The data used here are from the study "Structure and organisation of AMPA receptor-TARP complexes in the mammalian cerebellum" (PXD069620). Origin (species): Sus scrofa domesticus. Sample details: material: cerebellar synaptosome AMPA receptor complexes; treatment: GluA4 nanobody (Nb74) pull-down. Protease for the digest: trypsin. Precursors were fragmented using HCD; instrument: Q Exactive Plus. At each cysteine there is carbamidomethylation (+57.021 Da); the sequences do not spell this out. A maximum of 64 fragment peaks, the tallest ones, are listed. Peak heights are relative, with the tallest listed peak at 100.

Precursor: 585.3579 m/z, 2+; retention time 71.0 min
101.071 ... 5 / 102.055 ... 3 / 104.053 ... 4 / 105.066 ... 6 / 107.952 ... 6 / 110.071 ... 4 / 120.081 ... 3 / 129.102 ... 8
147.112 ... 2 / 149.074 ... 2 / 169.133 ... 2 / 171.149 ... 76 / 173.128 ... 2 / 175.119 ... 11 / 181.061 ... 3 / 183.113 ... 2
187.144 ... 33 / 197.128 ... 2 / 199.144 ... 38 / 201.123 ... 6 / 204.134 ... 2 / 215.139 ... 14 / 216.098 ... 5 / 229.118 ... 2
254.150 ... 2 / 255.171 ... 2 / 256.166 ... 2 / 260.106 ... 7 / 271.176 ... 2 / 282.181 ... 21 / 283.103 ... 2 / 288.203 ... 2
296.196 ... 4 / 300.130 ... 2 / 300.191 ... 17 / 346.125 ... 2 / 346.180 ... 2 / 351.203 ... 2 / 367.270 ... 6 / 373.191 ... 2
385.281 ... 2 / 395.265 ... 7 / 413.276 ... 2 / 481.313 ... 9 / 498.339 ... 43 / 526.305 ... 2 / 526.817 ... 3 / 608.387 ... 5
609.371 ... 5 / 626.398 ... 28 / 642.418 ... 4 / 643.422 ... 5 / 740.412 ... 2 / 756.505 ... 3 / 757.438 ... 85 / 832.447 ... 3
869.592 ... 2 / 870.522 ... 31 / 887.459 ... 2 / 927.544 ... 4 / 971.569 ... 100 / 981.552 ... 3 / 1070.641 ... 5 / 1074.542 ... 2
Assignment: VVTIMQPILR [0.99]
Modifications: none; Formula: C53H96N14O13S; Explained intensity: 85%; Backbone bonds with an ion: 8 of 9; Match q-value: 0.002; Residues the ladder does not order: P7-I8
Fragment annotation:
101.071 ... 5 [imm(Q)] / 102.055 ... 3 [?] / 104.053 ... 4 [imm(M)] / 105.066 ... 6 [?] / 107.952 ... 6 [?] / 110.071 ... 4 [?] / 120.081 ... 3 [?] / 129.102 ... 8 [?]
147.112 ... 2 [?] / 149.074 ... 2 [?] / 169.133 ... 2 [?] / 171.149 ... 76 [a2] / 173.128 ... 2 [VT-CO internal] / 175.119 ... 11 [y1] / 181.061 ... 3 [?] / 183.113 ... 2 [VT-H2O internal]
187.144 ... 33 [TI-CO internal] / 197.128 ... 2 [TI-H2O internal] / 199.144 ... 38 [b2] / 201.123 ... 6 [VT internal] / 204.134 ... 2 [?] / 215.139 ... 14 [TI internal] / 216.098 ... 5 [?] / 229.118 ... 2 [?]
254.150 ... 2 [?] / 255.171 ... 2 [?] / 256.166 ... 2 [?] / 260.106 ... 7 [MQ internal] / 271.176 ... 2 [y2-NH3] / 282.181 ... 21 [b3-H2O] / 283.103 ... 2 [?] / 288.203 ... 2 [y2]
296.196 ... 4 [?] / 300.130 ... 2 [?] / 300.191 ... 17 [b3] / 346.125 ... 2 [?] / 346.180 ... 2 [TIM internal] / 351.203 ... 2 [?] / 367.270 ... 6 [?] / 373.191 ... 2 [IMQ internal]
385.281 ... 2 [a4] / 395.265 ... 7 [b4-H2O] / 413.276 ... 2 [b4] / 481.313 ... 9 [y4-NH3] / 498.339 ... 43 [y4] / 526.305 ... 2 [b5-H2O] / 526.817 ... 3 [y9-H2O++] / 608.387 ... 5 [?]
609.371 ... 5 [y5-NH3] / 626.398 ... 28 [y5] / 642.418 ... 4 [?] / 643.422 ... 5 [?] / 740.412 ... 2 [y6-NH3] / 756.505 ... 3 [?] / 757.438 ... 85 [y6] / 832.447 ... 3 [?]
869.592 ... 2 [?] / 870.522 ... 31 [y7] / 887.459 ... 2 [?] / 927.544 ... 4 [?] / 971.569 ... 100 [y8] / 981.552 ... 3 [?] / 1070.641 ... 5 [y9] / 1074.542 ... 2 [?]